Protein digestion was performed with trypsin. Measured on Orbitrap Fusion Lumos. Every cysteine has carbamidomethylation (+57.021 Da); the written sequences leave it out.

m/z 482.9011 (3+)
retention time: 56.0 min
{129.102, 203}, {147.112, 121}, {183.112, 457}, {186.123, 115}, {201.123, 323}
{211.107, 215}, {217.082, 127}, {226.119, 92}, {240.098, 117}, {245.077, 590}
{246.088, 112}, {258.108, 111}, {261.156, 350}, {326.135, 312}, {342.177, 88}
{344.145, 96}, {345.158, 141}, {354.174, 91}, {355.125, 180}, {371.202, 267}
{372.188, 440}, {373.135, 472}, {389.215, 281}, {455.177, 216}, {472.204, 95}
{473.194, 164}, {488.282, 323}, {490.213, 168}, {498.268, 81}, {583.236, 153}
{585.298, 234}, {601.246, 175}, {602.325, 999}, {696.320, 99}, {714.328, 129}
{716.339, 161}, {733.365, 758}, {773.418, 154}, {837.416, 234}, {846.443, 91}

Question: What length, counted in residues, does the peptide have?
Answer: 12 residues.

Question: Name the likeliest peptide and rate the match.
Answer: EVDEQIMNVQNK (confidence 99%)

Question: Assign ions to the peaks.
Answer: 147.112 y1, 261.156 y2, 389.215 y3, 488.282 y4, 602.325 y5, 733.365 y6, 846.443 y7, 344.145 b3, 601.246 b5, 714.328 b6, 129.102 y1-H2O, 371.202 y3-H2O, 372.188 y3-NH3, 585.298 y5-NH3, 716.339 y6-NH3, 211.107 b2-H2O, 326.135 b3-H2O, 455.177 b4-H2O, 583.236 b5-H2O, 696.320 b6-H2O, 201.123 a2, 217.082 int DE-CO, 240.098 int EQ-H2O, 245.077 int DE, 246.088 int MN, 258.108 int EQ, 342.177 int NVQ, 345.158 int MNV, 355.125 int DEQ-H2O, 373.135 int DEQ, 472.204 int VDEQ

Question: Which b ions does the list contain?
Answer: b3, b5 and b6.

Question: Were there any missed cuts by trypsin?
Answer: There are none.

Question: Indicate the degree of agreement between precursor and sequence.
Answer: Error in ppm: -0.4 (calculated m/z 482.9013).

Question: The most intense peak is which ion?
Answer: m/z 602.325 is due to y5, that is, the last 5 residues (NVQNK), charge 1+.